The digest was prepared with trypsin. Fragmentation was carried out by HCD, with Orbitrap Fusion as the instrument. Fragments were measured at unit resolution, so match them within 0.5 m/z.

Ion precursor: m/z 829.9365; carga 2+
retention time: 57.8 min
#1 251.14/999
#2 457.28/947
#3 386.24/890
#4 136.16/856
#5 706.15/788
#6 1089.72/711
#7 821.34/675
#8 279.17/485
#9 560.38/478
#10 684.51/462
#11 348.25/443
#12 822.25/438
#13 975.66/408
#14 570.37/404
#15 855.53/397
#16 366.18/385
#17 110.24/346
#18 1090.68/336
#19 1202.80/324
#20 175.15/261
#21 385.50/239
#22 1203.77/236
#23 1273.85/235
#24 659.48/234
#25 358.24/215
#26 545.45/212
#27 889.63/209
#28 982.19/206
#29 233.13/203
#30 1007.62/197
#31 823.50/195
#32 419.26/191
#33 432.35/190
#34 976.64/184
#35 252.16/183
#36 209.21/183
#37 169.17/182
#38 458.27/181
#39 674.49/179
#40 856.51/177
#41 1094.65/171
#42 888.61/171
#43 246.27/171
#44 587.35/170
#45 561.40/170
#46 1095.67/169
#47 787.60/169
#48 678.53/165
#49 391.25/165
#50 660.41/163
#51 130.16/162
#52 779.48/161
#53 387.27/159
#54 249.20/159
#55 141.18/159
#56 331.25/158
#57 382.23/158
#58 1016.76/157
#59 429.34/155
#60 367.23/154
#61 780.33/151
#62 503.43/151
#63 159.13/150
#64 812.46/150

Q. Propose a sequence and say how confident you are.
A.
1. (pyro)-QHHALNSTLEISGLR, 0.99

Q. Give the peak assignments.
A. immonium H 110.24, y1 175.15, b2 249.20, a3 358.24, b3 386.24, b3 M+1 387.27, a4 429.34, y4 432.35, b4 457.28, b4 M+1 458.27, y5 545.45, b5 570.37, y6 674.49, b6 684.51, y13^2 706.15, y7 787.60, prec-18^2 821.34, b8-17 855.53, b8-17 M+1 856.51, y8 888.61, y9 975.66, y9 M+1 976.64, y10 1089.72, y10 M+1 1090.68, y11 1202.80, y11 M+1 1203.77, y12 1273.85

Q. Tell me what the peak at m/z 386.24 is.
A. Identity of m/z 386.24: b3 - the first 3 residues (QHH), charge 1+.

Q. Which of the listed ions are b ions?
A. b2, b3, b4, b5 and b6.